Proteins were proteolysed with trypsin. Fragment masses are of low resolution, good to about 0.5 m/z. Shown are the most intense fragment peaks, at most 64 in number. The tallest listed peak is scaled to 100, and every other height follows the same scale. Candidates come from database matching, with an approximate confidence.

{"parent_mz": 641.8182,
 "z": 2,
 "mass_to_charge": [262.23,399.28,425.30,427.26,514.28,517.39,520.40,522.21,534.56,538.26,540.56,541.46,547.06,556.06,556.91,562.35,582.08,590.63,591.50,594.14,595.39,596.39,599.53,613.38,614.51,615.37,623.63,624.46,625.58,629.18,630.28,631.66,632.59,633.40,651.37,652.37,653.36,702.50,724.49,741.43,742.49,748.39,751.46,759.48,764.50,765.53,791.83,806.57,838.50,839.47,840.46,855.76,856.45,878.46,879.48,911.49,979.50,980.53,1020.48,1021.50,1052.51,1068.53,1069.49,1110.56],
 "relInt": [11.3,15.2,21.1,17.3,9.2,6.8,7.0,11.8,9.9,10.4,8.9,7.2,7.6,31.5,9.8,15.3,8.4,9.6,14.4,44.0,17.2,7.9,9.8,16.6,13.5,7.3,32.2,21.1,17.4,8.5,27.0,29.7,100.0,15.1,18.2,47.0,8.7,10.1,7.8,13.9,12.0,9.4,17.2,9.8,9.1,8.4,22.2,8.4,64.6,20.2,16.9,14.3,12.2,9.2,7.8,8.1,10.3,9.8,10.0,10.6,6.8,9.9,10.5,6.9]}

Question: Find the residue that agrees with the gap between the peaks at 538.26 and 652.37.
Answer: Here the gap is 114.11, a match for asparagine (N) with its residue mass of 114.04.

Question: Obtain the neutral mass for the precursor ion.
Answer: 1281.622 Da, which is the difference m/z − 1.00728 multiplied by 2.

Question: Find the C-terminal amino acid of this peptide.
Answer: Arginine, symbol R.

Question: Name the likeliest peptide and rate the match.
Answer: ETDVSVNLYSR 99%

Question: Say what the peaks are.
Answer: 262.23: y2; 425.30: y3; 538.26: y4; 652.37: y5; 751.46: y6; 838.50: y7; 1052.51: y9; 1021.50: b9; 520.40: y4-H2O; 427.26: b4-H2O; 514.28: b5-H2O; 613.38: b6-H2O; 632.59: precursor-H2O(2+); 653.36: y5 13C; 839.47: y7 13C

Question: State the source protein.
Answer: Heat shock protein 75 kDa, mitochondrial (A0A8W8LBP7), residues 376 to 386 (not unique: other genes encoding it, 3).

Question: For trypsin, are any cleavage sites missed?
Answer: Count: 0.

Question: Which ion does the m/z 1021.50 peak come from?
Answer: It is b9 at m/z 1021.50: the first 9 residues (ETDVSVNLY), charge 1+.